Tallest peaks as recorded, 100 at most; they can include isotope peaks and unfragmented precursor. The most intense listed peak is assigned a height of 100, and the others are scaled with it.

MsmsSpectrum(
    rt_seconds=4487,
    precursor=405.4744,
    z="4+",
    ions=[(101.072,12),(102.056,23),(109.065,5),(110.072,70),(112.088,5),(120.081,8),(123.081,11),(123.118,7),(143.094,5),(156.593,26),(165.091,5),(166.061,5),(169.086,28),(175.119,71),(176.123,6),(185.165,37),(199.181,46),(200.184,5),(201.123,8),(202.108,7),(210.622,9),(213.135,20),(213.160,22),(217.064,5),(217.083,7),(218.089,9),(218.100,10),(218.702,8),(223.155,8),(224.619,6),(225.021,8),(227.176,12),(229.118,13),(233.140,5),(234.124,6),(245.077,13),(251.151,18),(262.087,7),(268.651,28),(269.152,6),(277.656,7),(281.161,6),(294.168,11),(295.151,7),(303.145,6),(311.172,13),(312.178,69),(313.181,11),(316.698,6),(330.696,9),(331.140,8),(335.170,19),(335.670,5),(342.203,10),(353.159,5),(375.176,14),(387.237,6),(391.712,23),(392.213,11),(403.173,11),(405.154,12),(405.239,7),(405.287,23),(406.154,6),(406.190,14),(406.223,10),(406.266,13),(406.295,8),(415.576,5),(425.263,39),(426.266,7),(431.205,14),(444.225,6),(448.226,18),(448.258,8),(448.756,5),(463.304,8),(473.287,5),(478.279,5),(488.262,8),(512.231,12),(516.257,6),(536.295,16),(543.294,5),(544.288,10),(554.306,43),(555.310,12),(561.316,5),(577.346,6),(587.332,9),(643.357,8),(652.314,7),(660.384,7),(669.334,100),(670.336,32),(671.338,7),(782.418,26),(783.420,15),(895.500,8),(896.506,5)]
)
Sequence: M[Oxidation]NLHLVLIDELHR (99%)
Modifications: oxidation on M1; Monoisotopic mass: 1617.8661 Da; Precursor error: +1.5 ppm; Share of listed intensity explained: 70%; Protein match: Exocyst complex component 4 (EXOC4, Q96A65); Order not fixed by the main ion series: M1-N2, L5-V6
Marked peaks: 175.119 = y(1), 312.178 = y(2), 156.593 = y(2)^2, 425.263 = y(3), 213.135 = y(3)^2, 554.306 = y(4), 277.656 = y(4)^2, 669.334 = y(5), 335.170 = y(5)^2, 782.418 = y(6), 391.712 = y(6)^2, 895.500 = y(7), 448.258 = y(7)^2, 415.576 = y(10)^3, 262.087 = b(2), 512.231 = b(4), 294.168 = y(2)-H2O, 295.151 = y(2)-NH3, 536.295 = y(4)-H2O, 268.651 = y(4)-H2O^2, 311.172 = b(3)-CH4SO, 561.316 = b(5)-CH4SO, 660.384 = b(6)-CH4SO, 185.165 = internal LV-CO, 199.181 = internal LI-CO, 201.123 = internal ID-CO, 213.160 = internal LV, 217.083 = internal DE-CO, 223.155 = internal LH-CO, 227.176 = internal LI, 229.118 = internal ID, 245.077 = internal DE, 251.151 = internal LH, 342.203 = internal LID, 463.304 = internal LHLV, 478.279 = internal NLHL, 102.056 = imm. E, 110.072 = imm. H, 112.088 = imm. R-NH3, 176.123 = y(1) 13C, 200.184 = internal LI-CO 13C, 269.152 = y(4)-H2O^2 13C, 313.181 = y(2) 13C, 335.670 = y(5)^2 13C, 392.213 = y(6)^2 13C, 426.266 = y(3) 13C, 448.756 = y(7)^2 13C, 555.310 = y(4) 13C, 670.336 = y(5) 13C, 671.338 = y(5) 13C2, 783.420 = y(6) 13C, 896.506 = y(7) 13C

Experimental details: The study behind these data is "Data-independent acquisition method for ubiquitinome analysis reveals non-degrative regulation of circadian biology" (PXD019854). The sample was taken from Homo sapiens. Proteolytic enzyme: trypsin. The instrument was Q Exactive, and the fragmentation method was HCD.